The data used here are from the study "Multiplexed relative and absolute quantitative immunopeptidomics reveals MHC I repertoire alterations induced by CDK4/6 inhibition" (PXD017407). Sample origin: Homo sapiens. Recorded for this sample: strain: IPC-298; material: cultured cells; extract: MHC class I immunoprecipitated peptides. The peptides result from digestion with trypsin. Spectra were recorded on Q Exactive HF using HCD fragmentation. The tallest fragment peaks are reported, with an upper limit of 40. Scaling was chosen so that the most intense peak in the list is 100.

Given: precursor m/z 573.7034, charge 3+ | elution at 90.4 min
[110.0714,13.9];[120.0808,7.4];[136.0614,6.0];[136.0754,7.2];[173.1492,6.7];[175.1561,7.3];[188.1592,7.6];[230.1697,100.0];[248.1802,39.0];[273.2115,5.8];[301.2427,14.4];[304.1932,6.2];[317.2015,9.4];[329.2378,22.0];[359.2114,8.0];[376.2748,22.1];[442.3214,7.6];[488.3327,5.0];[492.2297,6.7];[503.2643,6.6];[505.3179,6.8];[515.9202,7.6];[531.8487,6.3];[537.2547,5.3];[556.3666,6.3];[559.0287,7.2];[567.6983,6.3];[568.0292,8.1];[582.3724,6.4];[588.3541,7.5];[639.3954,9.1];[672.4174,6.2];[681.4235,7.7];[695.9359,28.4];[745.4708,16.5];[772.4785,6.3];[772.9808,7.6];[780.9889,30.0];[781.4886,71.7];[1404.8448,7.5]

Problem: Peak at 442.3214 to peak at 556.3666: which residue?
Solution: The interval measures 114.0452 and matches asparagine (N), residue mass 114.0429.

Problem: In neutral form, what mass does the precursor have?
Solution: The calculation (m/z − 1.00728) × 3 returns 1718.088 Da.

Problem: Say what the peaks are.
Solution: y1+ 376.2748, y2+ 505.3179, y4++ 488.3327, y5++ 531.8487, y6++ 582.3724, y7++ 639.3954, y8++ 695.9359, b1+ 329.2378, b2+ 442.3214, b3+ 556.3666, b8++ 672.4174, a1+ 301.2427, precursor-H2O+++ 567.6983, precursor-NH3+++ 568.0292, tag ion 230.1697

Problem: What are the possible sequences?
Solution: [+229.1629]-VLNTSLK[+229.1629]EK[+229.1629], 0.99